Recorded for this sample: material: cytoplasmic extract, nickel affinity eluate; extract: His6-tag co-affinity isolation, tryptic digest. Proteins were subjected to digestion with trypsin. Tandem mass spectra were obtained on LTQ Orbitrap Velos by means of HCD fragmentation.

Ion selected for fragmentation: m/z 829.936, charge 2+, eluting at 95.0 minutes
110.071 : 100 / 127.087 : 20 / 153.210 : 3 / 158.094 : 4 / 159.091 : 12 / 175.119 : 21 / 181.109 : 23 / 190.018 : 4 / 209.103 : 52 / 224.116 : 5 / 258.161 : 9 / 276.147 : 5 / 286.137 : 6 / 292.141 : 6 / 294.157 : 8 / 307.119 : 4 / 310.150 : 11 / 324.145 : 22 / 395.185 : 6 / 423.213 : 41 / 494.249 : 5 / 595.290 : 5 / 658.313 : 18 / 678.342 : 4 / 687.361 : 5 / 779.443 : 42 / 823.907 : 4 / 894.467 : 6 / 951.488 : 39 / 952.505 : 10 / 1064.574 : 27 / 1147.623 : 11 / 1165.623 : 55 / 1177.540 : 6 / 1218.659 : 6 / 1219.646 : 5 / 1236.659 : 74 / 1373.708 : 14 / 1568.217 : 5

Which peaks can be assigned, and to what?
y1+ +R at 175.119, y6+ at 779.443, y7+ +D at 894.467, y8+ +G at 951.488, y9+ +L at 1064.574, y10+ +T at 1165.623, y11+ +A at 1236.659, y12+ +H at 1373.708, y12++ at 687.361, b3+ +VWH at 423.213, b4+ +A at 494.249, y1-NH3+ at 158.094, y10-H2O+ at 1147.623, y11-H2O+ at 1218.659, a2+ at 258.161, int. HA-CO at 181.109, int. HA at 209.103, int. LGD at 286.137, int. HAT-H2O at 292.141, int. HAT at 310.150, int. WH at 324.145, int. WHA at 395.185, immonium H at 110.071, immonium W at 159.091

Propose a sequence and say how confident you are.
VWHATLGDIQSYLR
Assignment confidence: very strong, 99%